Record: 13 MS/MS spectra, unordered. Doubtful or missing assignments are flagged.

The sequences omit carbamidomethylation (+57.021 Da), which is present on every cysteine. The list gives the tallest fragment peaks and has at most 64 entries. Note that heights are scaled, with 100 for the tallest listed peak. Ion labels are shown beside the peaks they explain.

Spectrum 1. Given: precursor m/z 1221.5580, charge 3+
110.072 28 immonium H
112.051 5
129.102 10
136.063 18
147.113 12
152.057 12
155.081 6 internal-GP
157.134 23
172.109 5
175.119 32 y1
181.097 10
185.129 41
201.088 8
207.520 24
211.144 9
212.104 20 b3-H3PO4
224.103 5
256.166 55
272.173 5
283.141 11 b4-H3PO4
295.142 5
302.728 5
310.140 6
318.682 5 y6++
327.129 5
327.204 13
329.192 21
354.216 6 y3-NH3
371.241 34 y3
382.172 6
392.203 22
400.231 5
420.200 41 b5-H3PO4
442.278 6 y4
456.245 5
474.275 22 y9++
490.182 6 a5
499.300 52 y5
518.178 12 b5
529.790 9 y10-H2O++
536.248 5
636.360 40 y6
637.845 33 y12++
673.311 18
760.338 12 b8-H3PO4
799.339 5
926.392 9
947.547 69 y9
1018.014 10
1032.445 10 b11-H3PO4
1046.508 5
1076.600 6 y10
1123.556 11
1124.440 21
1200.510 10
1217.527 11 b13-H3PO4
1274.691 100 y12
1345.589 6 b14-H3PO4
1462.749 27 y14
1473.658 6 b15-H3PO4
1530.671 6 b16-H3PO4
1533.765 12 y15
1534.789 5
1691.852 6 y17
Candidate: AAS(ph)AHPQDSGQGQQQGPGSTGTAGMPTEPTLHGAPVR selected as M+1, 0.99

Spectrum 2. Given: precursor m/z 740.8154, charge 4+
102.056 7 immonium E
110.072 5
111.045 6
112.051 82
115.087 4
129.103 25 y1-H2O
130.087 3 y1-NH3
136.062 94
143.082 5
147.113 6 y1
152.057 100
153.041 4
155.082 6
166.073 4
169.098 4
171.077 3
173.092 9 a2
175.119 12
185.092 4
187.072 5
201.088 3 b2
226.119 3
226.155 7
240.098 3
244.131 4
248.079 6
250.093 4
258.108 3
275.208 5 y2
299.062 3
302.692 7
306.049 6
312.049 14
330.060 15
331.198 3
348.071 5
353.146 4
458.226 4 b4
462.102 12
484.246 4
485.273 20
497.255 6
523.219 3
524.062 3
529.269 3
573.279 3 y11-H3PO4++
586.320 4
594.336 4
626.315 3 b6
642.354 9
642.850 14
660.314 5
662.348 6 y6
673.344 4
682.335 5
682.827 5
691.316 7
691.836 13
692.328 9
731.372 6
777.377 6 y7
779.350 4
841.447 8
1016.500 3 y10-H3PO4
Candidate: AEKEPATASSGEEQADDEAS(ph)VDGSQDKK selected as M+1, 0.75; else AEKEPATAS(ph)SGEEQADDEASVDGSQDKK selected as M+1, 0.05
The site of the modification is ambiguous.

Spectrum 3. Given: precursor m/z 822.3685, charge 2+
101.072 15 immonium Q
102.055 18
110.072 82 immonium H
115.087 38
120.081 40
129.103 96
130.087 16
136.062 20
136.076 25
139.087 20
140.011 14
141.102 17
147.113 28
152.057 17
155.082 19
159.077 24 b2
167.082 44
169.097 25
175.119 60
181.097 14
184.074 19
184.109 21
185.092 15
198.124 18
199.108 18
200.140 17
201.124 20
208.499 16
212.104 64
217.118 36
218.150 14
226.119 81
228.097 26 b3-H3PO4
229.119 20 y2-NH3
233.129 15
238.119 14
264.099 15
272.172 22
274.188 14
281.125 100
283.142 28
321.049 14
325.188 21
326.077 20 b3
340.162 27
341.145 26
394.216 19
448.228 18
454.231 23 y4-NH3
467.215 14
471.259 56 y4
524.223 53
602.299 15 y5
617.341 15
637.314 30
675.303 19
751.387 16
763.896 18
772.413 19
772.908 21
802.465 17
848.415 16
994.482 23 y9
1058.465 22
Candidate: TGS(ph)PNLGPTHMPQNL, 0.70

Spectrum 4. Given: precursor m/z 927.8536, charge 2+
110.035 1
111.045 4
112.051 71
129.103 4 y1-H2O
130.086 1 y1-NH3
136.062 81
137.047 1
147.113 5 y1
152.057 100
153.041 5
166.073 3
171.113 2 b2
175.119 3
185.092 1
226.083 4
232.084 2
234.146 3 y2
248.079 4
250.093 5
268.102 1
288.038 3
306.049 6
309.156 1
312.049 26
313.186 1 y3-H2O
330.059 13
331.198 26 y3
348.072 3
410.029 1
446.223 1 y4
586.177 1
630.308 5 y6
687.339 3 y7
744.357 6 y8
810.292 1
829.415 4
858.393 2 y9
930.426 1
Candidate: LGGGDS(ph)DDEANGGPSDPSK, 0.90

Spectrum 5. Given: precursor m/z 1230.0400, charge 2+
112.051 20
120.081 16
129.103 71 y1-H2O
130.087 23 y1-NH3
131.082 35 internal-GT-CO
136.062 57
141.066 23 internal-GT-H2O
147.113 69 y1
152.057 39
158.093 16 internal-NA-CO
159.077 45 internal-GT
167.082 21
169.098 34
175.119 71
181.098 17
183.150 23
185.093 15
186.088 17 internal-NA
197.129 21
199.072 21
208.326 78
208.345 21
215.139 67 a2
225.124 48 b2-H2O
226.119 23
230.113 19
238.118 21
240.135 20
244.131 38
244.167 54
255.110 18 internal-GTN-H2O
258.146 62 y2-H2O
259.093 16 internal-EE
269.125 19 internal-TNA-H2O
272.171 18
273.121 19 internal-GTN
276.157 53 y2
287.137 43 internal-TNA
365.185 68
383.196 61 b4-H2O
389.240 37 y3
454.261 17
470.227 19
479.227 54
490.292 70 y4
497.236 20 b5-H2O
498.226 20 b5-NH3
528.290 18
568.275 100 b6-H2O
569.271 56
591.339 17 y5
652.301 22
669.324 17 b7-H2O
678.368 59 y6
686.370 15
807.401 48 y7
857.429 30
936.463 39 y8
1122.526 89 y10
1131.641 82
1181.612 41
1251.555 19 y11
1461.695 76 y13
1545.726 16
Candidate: ELGTNATET(ph)PIEGEEESTTLEK selected as M+1, 0.60; else ELGTNAT(ph)ETPIEGEEESTTLEK selected as M+1, 0.35
The site of the modification is ambiguous.

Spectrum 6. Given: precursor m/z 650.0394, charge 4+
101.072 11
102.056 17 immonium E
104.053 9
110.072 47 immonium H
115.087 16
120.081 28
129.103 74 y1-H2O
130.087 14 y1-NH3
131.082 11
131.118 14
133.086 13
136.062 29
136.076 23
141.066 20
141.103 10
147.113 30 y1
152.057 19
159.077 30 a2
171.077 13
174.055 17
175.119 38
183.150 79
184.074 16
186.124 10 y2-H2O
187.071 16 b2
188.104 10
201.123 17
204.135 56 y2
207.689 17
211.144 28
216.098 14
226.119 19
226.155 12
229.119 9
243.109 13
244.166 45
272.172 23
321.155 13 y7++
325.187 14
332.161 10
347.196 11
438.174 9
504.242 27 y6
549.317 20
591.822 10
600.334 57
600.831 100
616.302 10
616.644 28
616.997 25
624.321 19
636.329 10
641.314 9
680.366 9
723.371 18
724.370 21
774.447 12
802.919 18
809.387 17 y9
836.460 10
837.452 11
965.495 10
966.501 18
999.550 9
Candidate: GEPLNTNGVNGEHLSTS(ph)PAHGGADGK selected as M+1, 0.25; else GEPLNTNGVNGEHLS(ph)TSPAHGGADGK selected as M+1, 0.10; else GEPLNTNGVNGEHLST(ph)SPAHGGADGK selected as M+1, 0.05; else GEPLNT(ph)N(deam)GVNGEHLSTSPAHGGADGK, 0.05

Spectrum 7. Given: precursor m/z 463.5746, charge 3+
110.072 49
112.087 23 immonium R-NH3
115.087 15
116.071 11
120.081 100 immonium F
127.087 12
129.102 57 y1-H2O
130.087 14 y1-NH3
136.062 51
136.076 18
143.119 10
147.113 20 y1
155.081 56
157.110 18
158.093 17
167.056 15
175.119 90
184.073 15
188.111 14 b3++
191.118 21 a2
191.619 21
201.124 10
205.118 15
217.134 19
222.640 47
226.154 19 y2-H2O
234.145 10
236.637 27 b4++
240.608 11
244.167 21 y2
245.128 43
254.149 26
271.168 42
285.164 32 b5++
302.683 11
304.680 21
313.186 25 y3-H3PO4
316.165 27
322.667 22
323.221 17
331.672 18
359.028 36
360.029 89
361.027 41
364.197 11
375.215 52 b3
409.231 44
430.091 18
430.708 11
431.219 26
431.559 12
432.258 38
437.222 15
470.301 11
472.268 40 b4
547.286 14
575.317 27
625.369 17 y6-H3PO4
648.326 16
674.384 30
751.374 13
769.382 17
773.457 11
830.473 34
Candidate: AFRPPPPSKS(ph)PK, 0.90; else AFRPPPPS(ph)KSPK, 0.10
The site of the modification is ambiguous.

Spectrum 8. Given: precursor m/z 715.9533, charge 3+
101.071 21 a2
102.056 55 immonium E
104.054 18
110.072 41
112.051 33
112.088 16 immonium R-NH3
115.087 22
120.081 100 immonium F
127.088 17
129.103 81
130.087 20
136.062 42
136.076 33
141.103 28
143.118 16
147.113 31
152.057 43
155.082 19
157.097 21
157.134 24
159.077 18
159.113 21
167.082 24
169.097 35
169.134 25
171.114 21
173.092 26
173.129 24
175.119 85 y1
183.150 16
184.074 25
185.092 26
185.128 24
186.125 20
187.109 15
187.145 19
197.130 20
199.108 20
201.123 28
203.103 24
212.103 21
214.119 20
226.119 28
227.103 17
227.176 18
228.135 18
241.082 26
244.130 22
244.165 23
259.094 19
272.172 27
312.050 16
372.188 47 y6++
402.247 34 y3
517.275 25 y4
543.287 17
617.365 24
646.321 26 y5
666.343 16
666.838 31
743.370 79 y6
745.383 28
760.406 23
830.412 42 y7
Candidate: GAFS(ph)DEEEEELSPEDQVR, 0.80; else GAFSDEEEEELS(ph)PEDQVR, 0.05
The site of the modification is ambiguous.

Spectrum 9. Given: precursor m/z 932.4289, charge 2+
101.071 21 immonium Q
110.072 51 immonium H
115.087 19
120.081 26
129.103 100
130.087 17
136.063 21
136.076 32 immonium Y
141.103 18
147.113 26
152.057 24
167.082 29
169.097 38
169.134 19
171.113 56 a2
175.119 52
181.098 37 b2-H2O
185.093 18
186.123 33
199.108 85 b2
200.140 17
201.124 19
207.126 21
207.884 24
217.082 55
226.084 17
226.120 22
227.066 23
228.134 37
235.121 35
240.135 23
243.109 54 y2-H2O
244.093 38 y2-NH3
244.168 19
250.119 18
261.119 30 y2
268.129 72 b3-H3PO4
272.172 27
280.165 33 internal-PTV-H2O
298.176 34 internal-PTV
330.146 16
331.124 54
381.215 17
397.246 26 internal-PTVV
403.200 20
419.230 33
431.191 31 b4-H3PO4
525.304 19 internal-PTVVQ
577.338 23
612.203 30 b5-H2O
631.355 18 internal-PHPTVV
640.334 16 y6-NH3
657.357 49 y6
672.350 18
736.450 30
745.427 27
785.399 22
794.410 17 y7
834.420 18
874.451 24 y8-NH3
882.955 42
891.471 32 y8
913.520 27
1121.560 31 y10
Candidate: TPS(ph)YTITEPHPTVVQN, 0.65; else TPSYT(ph)ITEPHPTVVQN, 0.30
The site of the modification is ambiguous.

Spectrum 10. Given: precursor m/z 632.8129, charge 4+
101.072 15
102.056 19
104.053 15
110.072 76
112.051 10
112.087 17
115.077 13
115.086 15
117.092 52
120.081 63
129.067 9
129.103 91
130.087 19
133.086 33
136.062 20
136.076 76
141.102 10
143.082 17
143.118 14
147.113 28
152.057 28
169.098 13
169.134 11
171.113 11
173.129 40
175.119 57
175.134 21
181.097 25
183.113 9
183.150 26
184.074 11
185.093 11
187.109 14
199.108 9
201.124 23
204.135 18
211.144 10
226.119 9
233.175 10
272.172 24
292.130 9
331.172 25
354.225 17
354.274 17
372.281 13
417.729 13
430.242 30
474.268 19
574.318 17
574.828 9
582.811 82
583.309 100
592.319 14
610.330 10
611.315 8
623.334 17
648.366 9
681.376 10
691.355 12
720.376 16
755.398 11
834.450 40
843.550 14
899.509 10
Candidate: not identified

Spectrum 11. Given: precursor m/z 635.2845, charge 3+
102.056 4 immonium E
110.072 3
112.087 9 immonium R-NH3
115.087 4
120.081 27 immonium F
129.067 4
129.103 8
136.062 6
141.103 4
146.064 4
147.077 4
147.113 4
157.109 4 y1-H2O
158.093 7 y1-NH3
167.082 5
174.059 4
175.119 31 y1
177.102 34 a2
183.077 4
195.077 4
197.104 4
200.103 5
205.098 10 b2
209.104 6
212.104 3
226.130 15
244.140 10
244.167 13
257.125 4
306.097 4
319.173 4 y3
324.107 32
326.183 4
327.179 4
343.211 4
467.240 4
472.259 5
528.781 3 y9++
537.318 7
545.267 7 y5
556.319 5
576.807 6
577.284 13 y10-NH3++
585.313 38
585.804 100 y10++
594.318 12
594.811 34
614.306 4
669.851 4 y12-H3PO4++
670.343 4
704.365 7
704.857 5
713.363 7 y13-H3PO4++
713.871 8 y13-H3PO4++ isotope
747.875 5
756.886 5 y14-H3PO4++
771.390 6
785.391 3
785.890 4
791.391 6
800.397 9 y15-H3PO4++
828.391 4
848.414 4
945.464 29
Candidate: GFSSSS(ph)VNQLNRPESGR selected as M+2, 0.70; else GFSSS(ph)SVNQLNRPESGR selected as M+2, 0.10
The site of the modification is ambiguous.

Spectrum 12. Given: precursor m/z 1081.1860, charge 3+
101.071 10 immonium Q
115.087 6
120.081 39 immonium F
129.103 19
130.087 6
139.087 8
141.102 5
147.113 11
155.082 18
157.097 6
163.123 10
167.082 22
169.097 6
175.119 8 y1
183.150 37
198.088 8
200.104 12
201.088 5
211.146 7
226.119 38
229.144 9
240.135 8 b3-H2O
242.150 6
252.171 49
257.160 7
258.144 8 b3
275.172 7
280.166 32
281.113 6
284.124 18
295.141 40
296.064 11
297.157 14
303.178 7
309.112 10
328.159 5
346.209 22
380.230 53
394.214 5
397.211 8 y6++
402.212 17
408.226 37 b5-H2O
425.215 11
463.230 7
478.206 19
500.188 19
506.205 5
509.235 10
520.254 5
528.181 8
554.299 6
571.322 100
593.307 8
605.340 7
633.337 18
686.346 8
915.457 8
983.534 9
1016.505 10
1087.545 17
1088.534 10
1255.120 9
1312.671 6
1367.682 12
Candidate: ASVPADTSRAGQYTYTFNSLSDNLYINDR selected as M+2, 0.25

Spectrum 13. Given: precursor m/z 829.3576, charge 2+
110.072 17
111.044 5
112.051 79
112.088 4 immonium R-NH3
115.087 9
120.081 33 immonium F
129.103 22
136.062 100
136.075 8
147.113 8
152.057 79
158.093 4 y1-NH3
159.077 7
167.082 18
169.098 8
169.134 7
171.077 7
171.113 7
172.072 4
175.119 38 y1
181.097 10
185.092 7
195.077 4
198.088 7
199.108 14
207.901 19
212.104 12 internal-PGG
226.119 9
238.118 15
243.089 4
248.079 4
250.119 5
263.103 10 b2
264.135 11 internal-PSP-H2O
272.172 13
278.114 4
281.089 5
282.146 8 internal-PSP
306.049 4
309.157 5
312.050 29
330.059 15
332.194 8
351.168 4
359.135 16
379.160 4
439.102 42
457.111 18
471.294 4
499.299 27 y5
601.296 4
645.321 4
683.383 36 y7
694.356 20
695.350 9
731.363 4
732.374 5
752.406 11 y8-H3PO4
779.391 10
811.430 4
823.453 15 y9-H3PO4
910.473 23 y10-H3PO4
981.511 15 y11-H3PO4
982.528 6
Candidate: FDGNGSASAS(ph)PSPGGIR selected as M+1, 0.55

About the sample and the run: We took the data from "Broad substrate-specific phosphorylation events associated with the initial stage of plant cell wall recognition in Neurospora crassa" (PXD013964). Origin (species): Neurospora crassa. Digestion enzyme: trypsin. Recorded on Q Exactive.